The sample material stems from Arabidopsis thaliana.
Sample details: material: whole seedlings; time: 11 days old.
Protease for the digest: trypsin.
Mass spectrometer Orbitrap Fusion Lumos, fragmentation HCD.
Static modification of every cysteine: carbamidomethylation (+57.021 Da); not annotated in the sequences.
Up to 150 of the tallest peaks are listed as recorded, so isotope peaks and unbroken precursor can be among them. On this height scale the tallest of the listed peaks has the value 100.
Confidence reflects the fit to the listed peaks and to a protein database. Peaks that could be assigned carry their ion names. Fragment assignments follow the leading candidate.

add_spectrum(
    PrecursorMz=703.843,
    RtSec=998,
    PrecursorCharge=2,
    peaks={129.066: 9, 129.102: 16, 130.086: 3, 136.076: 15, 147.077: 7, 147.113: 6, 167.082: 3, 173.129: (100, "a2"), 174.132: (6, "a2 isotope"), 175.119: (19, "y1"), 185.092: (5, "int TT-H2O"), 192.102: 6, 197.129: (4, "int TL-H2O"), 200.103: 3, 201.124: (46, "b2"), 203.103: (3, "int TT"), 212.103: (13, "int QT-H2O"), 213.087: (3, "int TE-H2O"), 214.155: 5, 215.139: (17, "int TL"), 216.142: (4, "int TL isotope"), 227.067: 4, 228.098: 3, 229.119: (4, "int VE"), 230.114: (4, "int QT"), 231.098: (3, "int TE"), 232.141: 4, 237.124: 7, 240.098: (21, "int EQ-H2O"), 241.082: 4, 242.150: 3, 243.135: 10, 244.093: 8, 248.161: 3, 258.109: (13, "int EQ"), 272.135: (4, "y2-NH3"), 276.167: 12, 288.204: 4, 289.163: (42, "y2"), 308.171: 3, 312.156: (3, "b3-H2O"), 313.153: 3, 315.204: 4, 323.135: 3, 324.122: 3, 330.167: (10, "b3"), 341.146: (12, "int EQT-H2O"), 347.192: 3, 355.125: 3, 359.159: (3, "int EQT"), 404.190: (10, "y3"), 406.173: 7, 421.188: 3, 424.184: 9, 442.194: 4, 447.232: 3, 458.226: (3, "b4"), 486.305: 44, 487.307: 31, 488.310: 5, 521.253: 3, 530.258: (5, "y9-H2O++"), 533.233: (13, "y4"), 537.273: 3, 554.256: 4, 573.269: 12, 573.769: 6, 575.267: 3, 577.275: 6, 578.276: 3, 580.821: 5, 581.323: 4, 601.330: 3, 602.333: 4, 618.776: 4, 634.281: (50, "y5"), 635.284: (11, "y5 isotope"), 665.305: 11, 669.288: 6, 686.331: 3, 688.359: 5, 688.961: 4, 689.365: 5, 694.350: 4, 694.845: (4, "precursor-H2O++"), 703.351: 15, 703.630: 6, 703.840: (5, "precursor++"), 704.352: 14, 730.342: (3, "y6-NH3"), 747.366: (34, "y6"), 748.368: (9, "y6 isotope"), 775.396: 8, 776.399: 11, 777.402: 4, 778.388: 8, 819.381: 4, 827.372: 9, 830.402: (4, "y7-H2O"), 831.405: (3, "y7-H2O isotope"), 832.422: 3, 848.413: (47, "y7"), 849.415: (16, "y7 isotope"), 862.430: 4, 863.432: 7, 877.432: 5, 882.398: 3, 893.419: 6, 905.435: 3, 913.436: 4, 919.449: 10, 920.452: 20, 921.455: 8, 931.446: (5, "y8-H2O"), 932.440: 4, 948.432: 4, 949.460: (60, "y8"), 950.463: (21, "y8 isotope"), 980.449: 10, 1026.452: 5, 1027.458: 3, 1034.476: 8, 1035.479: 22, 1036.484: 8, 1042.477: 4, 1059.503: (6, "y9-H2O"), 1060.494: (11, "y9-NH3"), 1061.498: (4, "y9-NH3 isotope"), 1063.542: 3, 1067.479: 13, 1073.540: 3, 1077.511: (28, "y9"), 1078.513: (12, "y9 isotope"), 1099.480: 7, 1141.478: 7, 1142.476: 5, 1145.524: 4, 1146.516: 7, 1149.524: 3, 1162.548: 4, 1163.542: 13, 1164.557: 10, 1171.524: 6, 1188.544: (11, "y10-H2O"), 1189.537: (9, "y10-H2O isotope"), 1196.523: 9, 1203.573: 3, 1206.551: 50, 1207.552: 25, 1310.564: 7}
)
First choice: TVEQTTLTEDNR
Match confidence: 99%
PTMs: none; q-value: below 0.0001